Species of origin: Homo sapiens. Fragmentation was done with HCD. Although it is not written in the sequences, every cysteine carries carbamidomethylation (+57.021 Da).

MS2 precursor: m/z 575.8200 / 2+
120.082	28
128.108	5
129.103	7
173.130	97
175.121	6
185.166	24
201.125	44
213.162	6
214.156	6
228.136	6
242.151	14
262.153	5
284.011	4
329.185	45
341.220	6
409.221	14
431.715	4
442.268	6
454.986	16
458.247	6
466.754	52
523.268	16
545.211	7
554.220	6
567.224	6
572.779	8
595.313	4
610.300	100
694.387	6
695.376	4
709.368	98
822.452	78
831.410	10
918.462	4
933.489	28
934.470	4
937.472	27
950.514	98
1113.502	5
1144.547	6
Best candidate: TVQLVSNFSR, 99%
Elemental formula: C50H83N15O16
Calculated mass: 1149.6142 Da
Precursor mass error: +9.7 ppm
Bond coverage: 8 of 9
Protein's organism: Homo sapiens
Measured neutral mass: 1149.625 Da
Order taken from the database: T1-V2
Fragment assignments: y1+ 175.12, y2+ 262.15, y3+ 409.22, y4+ 523.27, y5+ 610.30, y6+ 709.37, y7+ 822.45, y8+ 950.51, b2+ 201.13, b3+ 329.19, b4+ 442.27, y8-NH3+ 933.49, y8-H2O++ 466.75, a2+ 173.13, internal-LV-CO 185.17, internal-LV 213.16, internal-QL-CO 214.16, internal-VQ 228.14, internal-QL 242.15, internal-VQL 341.22, immonium F 120.08